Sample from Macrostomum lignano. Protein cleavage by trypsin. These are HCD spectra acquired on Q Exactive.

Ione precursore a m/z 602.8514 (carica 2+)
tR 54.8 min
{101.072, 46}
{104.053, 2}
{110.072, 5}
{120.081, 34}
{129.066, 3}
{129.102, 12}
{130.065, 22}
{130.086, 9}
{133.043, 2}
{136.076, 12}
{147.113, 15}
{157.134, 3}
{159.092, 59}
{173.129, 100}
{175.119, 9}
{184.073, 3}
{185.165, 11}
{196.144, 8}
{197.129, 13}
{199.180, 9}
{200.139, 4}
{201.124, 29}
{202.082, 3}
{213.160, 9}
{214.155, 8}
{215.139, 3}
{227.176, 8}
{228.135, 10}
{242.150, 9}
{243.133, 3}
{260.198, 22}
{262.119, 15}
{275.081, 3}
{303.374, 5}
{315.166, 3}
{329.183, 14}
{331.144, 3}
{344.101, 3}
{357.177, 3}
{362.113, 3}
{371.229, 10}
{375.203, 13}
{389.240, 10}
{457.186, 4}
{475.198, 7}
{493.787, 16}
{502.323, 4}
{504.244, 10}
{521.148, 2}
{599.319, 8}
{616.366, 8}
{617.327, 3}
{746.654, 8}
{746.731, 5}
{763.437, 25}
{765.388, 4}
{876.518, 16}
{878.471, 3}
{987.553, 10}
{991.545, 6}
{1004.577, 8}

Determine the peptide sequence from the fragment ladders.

A precursor at m/z 602.8514 with charge 2+ means a neutral mass of 1203.688 Da.

Beginning at water plus a proton (19.018), read the y ions from the C-terminus:
y1 147.113: +128.095 = K
y2 260.198: +113.085 = L/I
y3 389.240: +129.042 = E
y4 502.323: +113.083 = L/I
y5 616.366: +114.043 = N
y6 763.437: +147.071 = F
y7 876.518: +113.081 = L/I
y8 1004.577: +128.059 = Q
Beyond the last y ion, up to the whole peptide (MH+): 200.12 = possibly L/I + S, or T + V

b ions read from the N-terminal end; the starting point is a proton (1.007):
b2 201.124: +200.117 = possibly L/I + S, or T + V
b3 329.183: +128.059 = Q

The steps fix {200.117}QLFNLELK, where a mass stands for residues that they leave open. I and L are not distinguished.

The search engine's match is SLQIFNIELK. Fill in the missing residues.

SL accounts for the 200.117 gap (calc. 200.116).
Calculated mass 1203.686 Da; observed 1203.688 Da.

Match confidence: firm
Annotated peaks:
147.113 → y1
260.198 → y2
389.240 → y3
502.323 → y4
616.366 → y5
763.437 → y6
876.518 → y7
1004.577 → y8
201.124 → b2
329.183 → b3
129.102 → y1-H2O
130.086 → y1-NH3
371.229 → y3-H2O
987.553 → y8-NH3
493.787 → y8-H2O(2+)
173.129 → a2
200.139 → internal NI-CO
214.155 → internal LQ-CO
215.139 → internal IE-CO
228.135 → internal NI
242.150 → internal LQ
243.133 → internal IE
262.119 → internal FN
357.177 → internal NIE
375.203 → internal IFN
504.244 → internal FNIE
101.072 → Imm-Q
120.081 → Imm-F